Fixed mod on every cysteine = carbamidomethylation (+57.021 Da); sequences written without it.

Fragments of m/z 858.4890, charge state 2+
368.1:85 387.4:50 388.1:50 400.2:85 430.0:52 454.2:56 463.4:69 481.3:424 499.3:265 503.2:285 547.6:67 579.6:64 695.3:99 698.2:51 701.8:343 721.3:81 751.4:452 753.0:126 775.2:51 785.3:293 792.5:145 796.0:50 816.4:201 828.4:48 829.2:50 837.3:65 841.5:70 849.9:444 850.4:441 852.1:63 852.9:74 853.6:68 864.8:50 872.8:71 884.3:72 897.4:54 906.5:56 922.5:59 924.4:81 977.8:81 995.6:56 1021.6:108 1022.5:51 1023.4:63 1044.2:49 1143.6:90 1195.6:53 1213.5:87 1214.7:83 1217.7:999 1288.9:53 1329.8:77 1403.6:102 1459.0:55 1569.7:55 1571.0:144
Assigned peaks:
  388.1 y(3) +QIK
  503.2 y(4) +D
  721.3 y(6) +FA
  792.5 y(7) +A
  1021.6 y(9) +TQ
  1217.7 y(11) +PV
  701.8 y(14)++ +GGA
  751.4 y(15)++ +V
  499.3 b(6)
  695.3 b(8) +PV
  924.4 b(10) +TQ
  995.6 b(11) +A
  1213.5 b(13) +FA
  1569.7 b(16) +DQI
  481.3 b(6)-H2O
  906.5 b(10)-H2O
  1195.6 b(13)-H2O
  400.2 a(5)
  849.9 prec-H2O++
  850.4 prec-NH3++
  1022.5 y(9) isotope
  1214.7 b(13) isotope
Potential peptides:
1. TIVGGAPVTQAFADQIK | confident, 99%
Modified residues: none
Formula: C77H126N20O24
Theoretical neutral mass: 1714.9254 Da
Precursor mass error: +22.2 ppm
Share of listed intensity explained: 64%
Protein's organism: Desulfococcus multivorans
Precursor neutral mass: 1714.963 Da

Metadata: The material is from Desulfococcus multivorans DSM 2059. Conditions of this sample: strain: 1be1 (DSM 2059); material: cells; extract: whole-cell lysate, tryptic digest (soluble proteins, shotgun). Enzyme: trypsin. Data acquired on Bruker Daltonics amaZon series. Fragments were measured at unit resolution, so match them within 0.5 m/z.